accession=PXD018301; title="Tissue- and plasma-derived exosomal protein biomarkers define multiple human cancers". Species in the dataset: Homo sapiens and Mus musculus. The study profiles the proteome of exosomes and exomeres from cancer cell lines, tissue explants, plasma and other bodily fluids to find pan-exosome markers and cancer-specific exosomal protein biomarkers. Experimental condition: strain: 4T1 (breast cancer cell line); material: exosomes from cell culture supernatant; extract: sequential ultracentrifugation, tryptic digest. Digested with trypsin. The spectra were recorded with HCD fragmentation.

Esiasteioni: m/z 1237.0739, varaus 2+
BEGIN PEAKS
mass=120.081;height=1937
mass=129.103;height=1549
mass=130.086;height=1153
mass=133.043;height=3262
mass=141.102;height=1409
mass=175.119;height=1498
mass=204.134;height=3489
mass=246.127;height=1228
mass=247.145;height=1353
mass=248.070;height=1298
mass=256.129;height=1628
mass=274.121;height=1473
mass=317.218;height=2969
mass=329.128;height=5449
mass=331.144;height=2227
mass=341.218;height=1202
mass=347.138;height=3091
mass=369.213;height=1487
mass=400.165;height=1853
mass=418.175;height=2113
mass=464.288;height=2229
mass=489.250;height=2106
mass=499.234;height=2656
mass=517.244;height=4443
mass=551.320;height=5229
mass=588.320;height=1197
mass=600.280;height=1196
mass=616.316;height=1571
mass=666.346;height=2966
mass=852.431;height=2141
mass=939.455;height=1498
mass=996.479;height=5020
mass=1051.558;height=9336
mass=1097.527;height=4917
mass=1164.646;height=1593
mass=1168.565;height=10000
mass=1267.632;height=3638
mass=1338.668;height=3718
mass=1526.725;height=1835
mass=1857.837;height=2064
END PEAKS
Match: unknown
Precursor neutral mass: 2472.133 Da